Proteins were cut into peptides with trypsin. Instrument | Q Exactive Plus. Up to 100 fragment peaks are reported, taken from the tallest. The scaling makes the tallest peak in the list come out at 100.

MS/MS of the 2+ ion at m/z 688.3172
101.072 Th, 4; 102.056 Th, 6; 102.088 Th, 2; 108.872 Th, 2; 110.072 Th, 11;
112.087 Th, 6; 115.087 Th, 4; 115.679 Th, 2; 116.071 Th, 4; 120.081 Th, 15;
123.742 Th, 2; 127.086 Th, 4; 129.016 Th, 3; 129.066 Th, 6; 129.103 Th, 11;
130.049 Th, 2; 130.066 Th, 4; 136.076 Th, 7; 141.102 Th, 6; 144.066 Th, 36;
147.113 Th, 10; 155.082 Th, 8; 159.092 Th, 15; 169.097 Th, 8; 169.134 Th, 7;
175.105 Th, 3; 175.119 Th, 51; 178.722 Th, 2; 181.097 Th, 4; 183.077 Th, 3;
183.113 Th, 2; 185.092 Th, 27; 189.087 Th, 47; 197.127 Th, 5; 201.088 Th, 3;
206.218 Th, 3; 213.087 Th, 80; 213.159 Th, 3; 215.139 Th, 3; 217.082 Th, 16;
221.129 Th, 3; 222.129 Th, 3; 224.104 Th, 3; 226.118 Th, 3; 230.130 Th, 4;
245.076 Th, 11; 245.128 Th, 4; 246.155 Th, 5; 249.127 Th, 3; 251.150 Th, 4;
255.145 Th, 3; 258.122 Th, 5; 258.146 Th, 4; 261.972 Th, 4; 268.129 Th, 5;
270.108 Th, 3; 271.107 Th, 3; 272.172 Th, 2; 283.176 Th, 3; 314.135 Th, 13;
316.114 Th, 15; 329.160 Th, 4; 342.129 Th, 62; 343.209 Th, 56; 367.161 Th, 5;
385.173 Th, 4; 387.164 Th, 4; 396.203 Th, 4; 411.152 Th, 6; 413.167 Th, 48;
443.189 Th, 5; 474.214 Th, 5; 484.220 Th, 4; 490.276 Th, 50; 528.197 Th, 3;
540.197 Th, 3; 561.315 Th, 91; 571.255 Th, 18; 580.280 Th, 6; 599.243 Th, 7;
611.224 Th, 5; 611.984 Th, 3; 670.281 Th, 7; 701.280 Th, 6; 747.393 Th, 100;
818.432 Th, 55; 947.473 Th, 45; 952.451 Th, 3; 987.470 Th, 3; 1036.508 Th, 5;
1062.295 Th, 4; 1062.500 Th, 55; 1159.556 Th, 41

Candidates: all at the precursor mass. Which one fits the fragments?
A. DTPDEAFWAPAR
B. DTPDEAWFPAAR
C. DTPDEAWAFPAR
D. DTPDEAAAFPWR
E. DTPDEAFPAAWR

C. Ion matches (b and y): 11 for A, 11 for B, 13 for C, 9 for D and 9 for E.

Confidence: near certain
Ion assignments: y6 (747.39); y5 (561.32); internal PD (213.09); internal PDE (342.13); y3 (343.21); y7 (818.43); y9 (1062.50); y1 (175.12); y4 (490.28); internal PDEA (413.17); a2 (189.09); y8 (947.47); y10 (1159.56); internal PD-CO (185.09); b2 (217.08); immonium W (159.09); internal DEA (316.11); immonium F (120.08); b3 (314.14); internal DE (245.08); internal PA (169.10); internal PDEAW (599.24); internal PDEAWA (670.28); b4-H2O (411.15); internal PA-CO (141.10); y10++ (580.28); immonium E (102.06); immonium R-NH3 (112.09); internal AW (258.12); y2 (246.16); internal AWA (329.16); internal EAW (387.16); internal AW-CO (230.13); internal FP (245.13); b5-H2O (540.20); internal EA-H2O (183.08); internal EA (201.09)